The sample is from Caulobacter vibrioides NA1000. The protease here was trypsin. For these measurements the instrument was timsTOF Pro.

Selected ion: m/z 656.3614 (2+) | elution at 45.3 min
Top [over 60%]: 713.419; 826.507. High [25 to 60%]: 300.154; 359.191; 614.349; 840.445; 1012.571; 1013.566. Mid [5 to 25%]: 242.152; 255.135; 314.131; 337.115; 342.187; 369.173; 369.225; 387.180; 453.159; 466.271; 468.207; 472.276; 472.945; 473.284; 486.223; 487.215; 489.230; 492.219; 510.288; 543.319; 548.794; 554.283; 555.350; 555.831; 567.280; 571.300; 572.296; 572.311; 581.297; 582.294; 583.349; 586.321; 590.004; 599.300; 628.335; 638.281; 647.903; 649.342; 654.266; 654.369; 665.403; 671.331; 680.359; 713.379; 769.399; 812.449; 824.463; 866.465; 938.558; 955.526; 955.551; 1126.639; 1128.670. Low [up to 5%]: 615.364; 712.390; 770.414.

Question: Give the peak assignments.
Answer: 300.154 [b3], 359.191 [y3], 468.207 [b5-H2O], 472.276 [y4], 486.223 [b5], 543.319 [y5], 581.297 [b6-H2O], 599.300 [b6], 614.349 [y6], 680.359 [b7-H2O], 713.419 [y7], 769.399 [b8], 812.449 [a9], 826.507 [y8], 840.445 [b9], 955.551 [y9], 1012.571 [y10]

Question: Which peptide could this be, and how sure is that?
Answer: ADIGELVAALPDK
Confidence: near certain

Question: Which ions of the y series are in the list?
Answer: y3, y4, y5, y6, y7, y8, y9 and y10.

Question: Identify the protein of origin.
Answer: Two-component receiver protein SpdR (spdR, A0A0H3C6B9), residues 2 to 14.

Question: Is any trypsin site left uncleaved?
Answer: Zero missed sites.

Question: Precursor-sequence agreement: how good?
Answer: The calculated m/z is 656.3614, so the error is 0.0 ppm.